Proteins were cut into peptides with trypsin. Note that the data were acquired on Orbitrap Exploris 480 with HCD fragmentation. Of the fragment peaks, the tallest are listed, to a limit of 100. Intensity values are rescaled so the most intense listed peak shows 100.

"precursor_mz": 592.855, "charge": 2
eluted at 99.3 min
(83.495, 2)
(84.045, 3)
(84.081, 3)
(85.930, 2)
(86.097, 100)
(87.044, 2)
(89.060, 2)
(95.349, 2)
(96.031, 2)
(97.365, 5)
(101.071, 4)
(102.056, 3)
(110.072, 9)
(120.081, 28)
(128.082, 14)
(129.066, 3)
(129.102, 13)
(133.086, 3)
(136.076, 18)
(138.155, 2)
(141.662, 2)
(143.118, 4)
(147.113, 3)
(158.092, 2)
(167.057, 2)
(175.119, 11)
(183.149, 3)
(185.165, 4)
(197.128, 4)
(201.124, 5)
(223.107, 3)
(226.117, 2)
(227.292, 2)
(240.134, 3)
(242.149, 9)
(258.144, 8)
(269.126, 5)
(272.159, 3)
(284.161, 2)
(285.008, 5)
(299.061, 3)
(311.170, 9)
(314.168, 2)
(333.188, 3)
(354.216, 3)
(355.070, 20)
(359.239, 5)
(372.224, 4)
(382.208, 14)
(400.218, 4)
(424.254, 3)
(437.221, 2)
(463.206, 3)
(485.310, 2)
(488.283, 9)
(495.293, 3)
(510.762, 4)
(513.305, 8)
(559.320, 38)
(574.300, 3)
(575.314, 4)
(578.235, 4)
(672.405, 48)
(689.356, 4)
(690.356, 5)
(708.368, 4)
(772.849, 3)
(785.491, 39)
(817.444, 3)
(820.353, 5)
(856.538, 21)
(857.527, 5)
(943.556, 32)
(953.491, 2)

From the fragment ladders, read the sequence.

The precursor has m/z 592.855 and charge 2+, which gives a neutral mass of 1183.695 Da.

We read the y series from the C-terminus, starting from water plus a proton (19.018):
y1 175.119: +156.101 = R
y3 359.239: +184.120 = a gap, perhaps A + L/I
y4 488.283: +129.044 = E
y5 559.320: +71.037 = A
y6 672.405: +113.085 = L/I
y7 785.491: +113.086 = L/I
y8 856.538: +71.047 = A
y9 943.556: +87.018 = S
The last y ion falls 241.15 short of MH+, which corresponds to a gap, perhaps L/I + Q

Series: b; read from: N-terminus; start: a proton (1.007):
b(n) 129.066: +128.059 = a gap, perhaps Q, or A + G
b(n) 242.149: +113.083 = L/I
b(n) 400.218: +158.069 = a gap, perhaps A + S, or G + T
b(n) 513.305: +113.087 = L/I

Partial sequence: [128.059]LSALLAE[184.120]R. Mass does not tell L from I, so L stands for either.

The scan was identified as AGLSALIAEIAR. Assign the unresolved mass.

- AG: calculated 128.059, observed 128.059
- IA: calculated 184.121, observed 184.120
The peptide's calculated mass is 1183.692 Da.

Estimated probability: 99%
Marked peaks: 175.119 -> y1 +R; 359.239 -> y3 +IA; 488.283 -> y4 +E; 559.320 -> y5 +A; 672.405 -> y6 +I; 785.491 -> y7 +L; 856.538 -> y8 +A; 943.556 -> y9 +S; 129.066 -> b2 +AG; 242.149 -> b3 +L; 400.218 -> b5 +SA; 513.305 -> b6 +L; 158.092 -> y1-NH3; 311.170 -> b4-H2O; 382.208 -> b5-H2O; 495.293 -> b6-H2O; 101.071 -> a2; 372.224 -> a5; 485.310 -> a6; 201.124 -> int LS; 240.134 -> int GLS-H2O; 258.144 -> int GLS; 272.159 -> int LSA; 84.045 -> imm(E-H2O); 86.097 -> imm(L/I); 102.056 -> imm(E)